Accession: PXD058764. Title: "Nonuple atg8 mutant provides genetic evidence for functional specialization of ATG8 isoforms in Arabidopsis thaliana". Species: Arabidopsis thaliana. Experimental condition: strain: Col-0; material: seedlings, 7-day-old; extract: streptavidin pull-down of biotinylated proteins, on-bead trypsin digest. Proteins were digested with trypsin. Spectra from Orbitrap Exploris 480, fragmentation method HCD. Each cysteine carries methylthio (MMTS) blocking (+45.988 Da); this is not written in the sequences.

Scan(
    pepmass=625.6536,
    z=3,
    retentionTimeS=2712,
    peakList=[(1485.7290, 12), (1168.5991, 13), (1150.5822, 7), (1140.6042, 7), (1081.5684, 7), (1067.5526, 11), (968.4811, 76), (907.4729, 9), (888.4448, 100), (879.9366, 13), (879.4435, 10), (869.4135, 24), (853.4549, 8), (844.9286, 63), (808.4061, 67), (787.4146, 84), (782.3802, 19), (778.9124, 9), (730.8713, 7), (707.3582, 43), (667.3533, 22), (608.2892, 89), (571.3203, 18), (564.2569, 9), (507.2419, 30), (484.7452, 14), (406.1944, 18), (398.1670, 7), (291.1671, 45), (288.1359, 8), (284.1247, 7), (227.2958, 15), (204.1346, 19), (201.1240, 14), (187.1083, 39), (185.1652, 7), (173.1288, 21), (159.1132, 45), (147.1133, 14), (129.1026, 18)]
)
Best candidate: VSDIRPGQDVTVTTDSGK
Confidence in the match: high
Modifications: none | Monoisotopic mass: 1873.9381 Da | Intensity explained: 87% | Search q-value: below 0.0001 | Precursor neutral mass: 1873.939 Da
Annotated peaks: y1-H2O+ (129.1026), y1+ (147.1133), a2+ (159.1132), internal VT-CO (173.1288), b2+ (187.1083), internal VT (201.1240), y2+ (204.1346), b3-H2O+ (284.1247), y3+ (291.1671), internal PGQD (398.1670), y4+ (406.1944), b9++ (484.7452), y5+ (507.2419), b5+ (571.3203), y6+ (608.2892), y7+ (707.3582), y14++ (730.8713), y15++ (787.4146), y8+ (808.4061), y16++ (844.9286), b8+ (853.4549), y17-H2O++ (879.4435), y17-NH3++ (879.9366), y17++ (888.4448), y9+ (907.4729), b9+ (968.4811), b10+ (1067.5526), a11+ (1140.6042), b11-H2O+ (1150.5822), b11+ (1168.5991)